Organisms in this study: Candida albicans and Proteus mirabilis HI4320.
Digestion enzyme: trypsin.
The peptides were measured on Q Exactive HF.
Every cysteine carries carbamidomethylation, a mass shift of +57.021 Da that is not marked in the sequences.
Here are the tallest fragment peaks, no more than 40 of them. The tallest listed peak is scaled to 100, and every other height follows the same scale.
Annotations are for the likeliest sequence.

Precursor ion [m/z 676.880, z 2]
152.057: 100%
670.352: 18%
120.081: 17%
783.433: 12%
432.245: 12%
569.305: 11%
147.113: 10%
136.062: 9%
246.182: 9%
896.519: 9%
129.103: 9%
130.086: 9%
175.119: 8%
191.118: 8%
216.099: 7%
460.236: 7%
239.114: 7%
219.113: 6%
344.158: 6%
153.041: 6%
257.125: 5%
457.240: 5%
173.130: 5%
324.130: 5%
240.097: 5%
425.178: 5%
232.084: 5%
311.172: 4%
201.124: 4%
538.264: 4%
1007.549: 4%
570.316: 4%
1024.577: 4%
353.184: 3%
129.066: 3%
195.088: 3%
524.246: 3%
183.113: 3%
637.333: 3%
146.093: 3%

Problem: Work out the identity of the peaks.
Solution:
mz,ion
147.113,y1+ +K
246.182,y2+ +V
432.245,y4+ +GE
569.305,y5+ +H
670.352,y6+ +T
783.433,y7+ +I
896.519,y8+ +L
1024.577,y9+ +Q
201.124,b2+ +LS
457.240,b4+ +QQ
129.103,y1-H2O+
130.086,y1-NH3+
1007.549,y9-NH3+
183.113,b2-H2O+
311.172,b3-H2O+
173.130,a2+
324.130,HGE internal
344.158,SQQ internal
425.178,THGE internal

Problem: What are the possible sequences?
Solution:
1. LSQQLITHGEVK 0.99

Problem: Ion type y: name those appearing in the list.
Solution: y1, y2, y4, y5, y6, y7, y8 and y9.

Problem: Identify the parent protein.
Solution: Protease (degQ, B4EXL6, Proteus mirabilis), residues 259 to 270.

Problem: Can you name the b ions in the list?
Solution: b2 and b4.

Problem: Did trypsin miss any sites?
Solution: None.